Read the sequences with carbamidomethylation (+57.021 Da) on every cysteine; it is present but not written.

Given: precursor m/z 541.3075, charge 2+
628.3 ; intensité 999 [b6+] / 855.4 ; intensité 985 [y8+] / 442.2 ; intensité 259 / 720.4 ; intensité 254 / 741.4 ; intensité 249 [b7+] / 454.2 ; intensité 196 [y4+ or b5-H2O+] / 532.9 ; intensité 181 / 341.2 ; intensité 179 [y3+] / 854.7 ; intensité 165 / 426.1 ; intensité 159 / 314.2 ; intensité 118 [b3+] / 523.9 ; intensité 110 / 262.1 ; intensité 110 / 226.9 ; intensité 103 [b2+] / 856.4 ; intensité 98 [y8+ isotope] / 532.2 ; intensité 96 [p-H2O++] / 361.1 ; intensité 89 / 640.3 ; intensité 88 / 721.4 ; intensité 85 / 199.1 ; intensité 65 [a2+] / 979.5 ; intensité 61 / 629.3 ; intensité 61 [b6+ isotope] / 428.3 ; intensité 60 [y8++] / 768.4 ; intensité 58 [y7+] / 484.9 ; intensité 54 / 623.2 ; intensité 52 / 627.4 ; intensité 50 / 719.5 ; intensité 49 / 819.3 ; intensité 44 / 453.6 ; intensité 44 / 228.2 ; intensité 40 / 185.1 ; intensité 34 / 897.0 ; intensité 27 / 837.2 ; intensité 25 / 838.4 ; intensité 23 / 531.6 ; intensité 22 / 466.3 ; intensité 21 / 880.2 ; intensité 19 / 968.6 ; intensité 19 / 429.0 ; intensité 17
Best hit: EPSGTRLPPK
Estimated probability: 95%
Chemical formula: C47H80N14O15
Precursor mass error: +7.1 ppm
Bond coverage: 4 of 9
Protein: Ataxin-7-like protein 2 (ATXN7L2, Q5T6C5)
Position in protein: 218-227
Species: Homo sapiens

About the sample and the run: The sample was prepared from Homo sapiens. Recorded for this sample: material: cultured cells; health: colorectal cancer; mixed cell lines: SW480 (non-metastatic) and SW620 (metastatic). Peptides were produced with trypsin as the protease. Acquired on LTQ Orbitrap Velos. MS2 resolution: low (0.5 m/z tolerance).